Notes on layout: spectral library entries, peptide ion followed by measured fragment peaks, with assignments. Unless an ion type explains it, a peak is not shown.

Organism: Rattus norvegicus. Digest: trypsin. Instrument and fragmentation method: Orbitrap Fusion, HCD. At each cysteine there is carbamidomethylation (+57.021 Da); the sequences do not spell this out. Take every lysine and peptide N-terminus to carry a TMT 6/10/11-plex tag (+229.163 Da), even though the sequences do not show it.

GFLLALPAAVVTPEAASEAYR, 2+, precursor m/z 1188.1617
169.097 : 14 "int PA"
175.119 : 23 "y1"
199.107 : 6 "int TP"
227.102 : 15 "int PE"
230.170 : 27 "tag ion"
240.134 : 36 "int PAA"
259.197 : 7 "a1"
287.192 : 30 "b1"
298.139 : 16 "int PEA"
321.156 : 11 "y2-17"
339.202 : 24 "int PAAV"
369.177 : 7 "int PEAA"
406.266 : 44 "a2"
409.219 : 16 "y3"
434.260 : 86 "b2"
438.271 : 8 "int PAAVV"
519.349 : 34 "a3"
547.344 : 100 "b3"
632.434 : 17 "a4"
660.428 : 94 "b4"
703.471 : 11 "a5"
731.465 : 65 "b5"
767.368 : 14 "y7"
844.549 : 25 "b6"
993.462 : 11 "y9"
1531.771 : 17 "y15"
1532.776 : 28 "y15 iso1"
How sure: 0.99

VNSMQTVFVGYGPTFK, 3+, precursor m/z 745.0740
120.081 : 82 "immonium F"
136.076 : 44 "immonium Y"
230.170 : 99 "tag ion"
329.239 : 18 "b1"
361.226 : 19 "y4^2"
376.276 : 100 "y1"
443.282 : 20 "b2"
523.344 : 79 "y2"
530.314 : 77 "b3"
624.392 : 48 "y3"
633.359 : 19 "a4"
661.354 : 94 "b4"
721.445 : 81 "y4"
778.466 : 76 "y5"
789.413 : 79 "b5"
872.450 : 80 "b6-18"
890.460 : 96 "b6"
941.529 : 16 "y6"
961.533 : 14 "a7"
971.519 : 18 "b7-18"
989.528 : 59 "b7"
998.550 : 41 "y7"
1136.596 : 34 "b8"
How sure: 0.99

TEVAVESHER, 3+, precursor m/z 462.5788
175.119 : 50 "y1"
221.114 : 10 "y3^2"
230.170 : 98 "tag ion"
304.162 : 17 "y2"
331.218 : 16 "b1"
336.130 : 10 "int ESH-18"
354.141 : 9 "int ESH"
432.266 : 19 "a2"
441.220 : 12 "y3"
460.261 : 100 "b2"
528.252 : 41 "y4"
531.334 : 21 "a3"
559.329 : 77 "b3"
602.371 : 11 "a4"
630.366 : 71 "b4"
639.284 : 15 "y5-18"
657.294 : 38 "y5"
756.363 : 14 "y6"
How sure: 0.99